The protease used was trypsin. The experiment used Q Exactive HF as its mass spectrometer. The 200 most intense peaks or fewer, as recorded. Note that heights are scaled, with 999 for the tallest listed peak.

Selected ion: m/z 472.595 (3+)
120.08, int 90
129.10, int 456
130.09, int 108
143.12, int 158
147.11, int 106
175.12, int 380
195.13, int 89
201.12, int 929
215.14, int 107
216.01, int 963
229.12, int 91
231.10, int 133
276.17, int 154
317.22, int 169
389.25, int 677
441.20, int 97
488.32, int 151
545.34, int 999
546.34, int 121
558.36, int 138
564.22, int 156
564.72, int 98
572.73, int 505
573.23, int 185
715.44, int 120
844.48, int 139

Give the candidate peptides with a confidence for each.
DLTELEGLGVLTR
Assignment confidence: very strong, 99%

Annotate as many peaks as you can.
175.12 y1; 276.17 y2; 389.25 y3; 195.13 y3++; 488.32 y4; 545.34 y5; 715.44 y7; 844.48 y8; 229.12 b2; 441.20 b4-H2O; 201.12 a2; 215.14 int(LT); 231.10 int(TE); 546.34 y5 13C

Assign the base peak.
m/z: 545.34 | Ion: y5 | Description: the last 5 residues (GVLTR), charge 1+

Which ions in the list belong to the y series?
y1, y2, y3, y4, y5, y7 and y8.

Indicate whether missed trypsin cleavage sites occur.
There are none.